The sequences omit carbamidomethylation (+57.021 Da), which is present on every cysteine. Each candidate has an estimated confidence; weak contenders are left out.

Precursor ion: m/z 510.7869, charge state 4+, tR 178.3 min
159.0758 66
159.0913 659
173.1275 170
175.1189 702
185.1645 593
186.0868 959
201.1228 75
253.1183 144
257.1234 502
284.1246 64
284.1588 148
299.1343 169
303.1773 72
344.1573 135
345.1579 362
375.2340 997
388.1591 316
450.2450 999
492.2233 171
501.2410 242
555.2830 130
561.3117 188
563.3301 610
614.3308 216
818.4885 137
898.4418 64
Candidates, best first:
1. VLDSAGEKTHALAALLFQR (confidence 0.90)
Formula: C91H150N26O27
Calculated monoisotopic mass: 2039.1164 Da
Mass error: +1.0 ppm
Share of listed intensity explained: 36%
Bond coverage: 6 of 18
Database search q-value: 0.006
Protein: Universal stress protein family (PP_2648, Q88JK1)
Taxon: Pseudomonas putida
Peak labels:
159.0758 66 unassigned
159.0913 659 unassigned
173.1275 170 unassigned
175.1189 702 y1
185.1645 593 a2
186.0868 959 unassigned
201.1228 75 unassigned
253.1183 144 unassigned
257.1234 502 unassigned
284.1246 64 unassigned
284.1588 148 unassigned
299.1343 169 unassigned
303.1773 72 y2
344.1573 135 unassigned
345.1579 362 unassigned
375.2340 997 unassigned
388.1591 316 unassigned
450.2450 999 y3
492.2233 171 unassigned
501.2410 242 unassigned
555.2830 130 b11^2
561.3117 188 unassigned
563.3301 610 y4
614.3308 216 unassigned
818.4885 137 y7
898.4418 64 unassigned

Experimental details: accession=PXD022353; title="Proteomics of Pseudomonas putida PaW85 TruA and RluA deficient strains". Derived from Pseudomonas putida KT2440. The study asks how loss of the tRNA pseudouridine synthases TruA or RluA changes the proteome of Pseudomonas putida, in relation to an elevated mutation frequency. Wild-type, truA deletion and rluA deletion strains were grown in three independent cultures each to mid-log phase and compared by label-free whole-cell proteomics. Digest: trypsin. Tandem mass spectra were obtained on LTQ Orbitrap XL.